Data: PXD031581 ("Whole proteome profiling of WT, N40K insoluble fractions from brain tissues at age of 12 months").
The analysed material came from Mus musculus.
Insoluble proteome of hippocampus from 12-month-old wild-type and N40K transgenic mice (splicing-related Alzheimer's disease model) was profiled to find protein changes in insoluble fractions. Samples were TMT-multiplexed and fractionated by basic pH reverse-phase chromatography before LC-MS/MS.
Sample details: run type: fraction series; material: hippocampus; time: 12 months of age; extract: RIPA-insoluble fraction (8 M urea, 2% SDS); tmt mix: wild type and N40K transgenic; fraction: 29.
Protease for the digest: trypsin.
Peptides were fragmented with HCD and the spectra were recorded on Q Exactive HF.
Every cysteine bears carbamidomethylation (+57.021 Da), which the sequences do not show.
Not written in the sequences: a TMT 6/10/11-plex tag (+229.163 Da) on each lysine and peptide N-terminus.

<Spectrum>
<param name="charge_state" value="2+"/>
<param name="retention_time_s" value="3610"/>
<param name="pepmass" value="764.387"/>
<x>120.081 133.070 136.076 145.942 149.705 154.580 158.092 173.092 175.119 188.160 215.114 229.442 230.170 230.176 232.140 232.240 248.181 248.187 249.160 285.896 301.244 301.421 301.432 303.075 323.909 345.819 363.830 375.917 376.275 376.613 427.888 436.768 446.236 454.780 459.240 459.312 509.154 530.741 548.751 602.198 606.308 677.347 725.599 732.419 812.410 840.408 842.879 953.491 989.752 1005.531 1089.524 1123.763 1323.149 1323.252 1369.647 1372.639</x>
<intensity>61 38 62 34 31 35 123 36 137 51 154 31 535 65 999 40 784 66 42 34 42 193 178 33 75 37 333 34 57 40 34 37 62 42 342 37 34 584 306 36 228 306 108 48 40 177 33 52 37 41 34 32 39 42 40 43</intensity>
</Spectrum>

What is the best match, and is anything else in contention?
NDFAYIEVDGR [secure, 99%]

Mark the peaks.
  120.081 imm. F
  136.076 imm. Y
  158.092 y1-NH3
  175.119 y1
  215.114 y2-NH3
  230.170 tag ion
  232.140 y2
  446.236 y4
  459.240 b2
  606.308 b3
  677.347 b4
  812.410 a5
  840.408 b5
  953.491 b6

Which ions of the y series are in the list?
y1, y2 and y4.

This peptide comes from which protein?
Cell migration-inducing and hyaluronan-binding protein (Cemip, Q8BI06), residues 1227 to 1237.

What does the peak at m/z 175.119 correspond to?
m/z 175.119: y1, the last residue (R), charge 1+.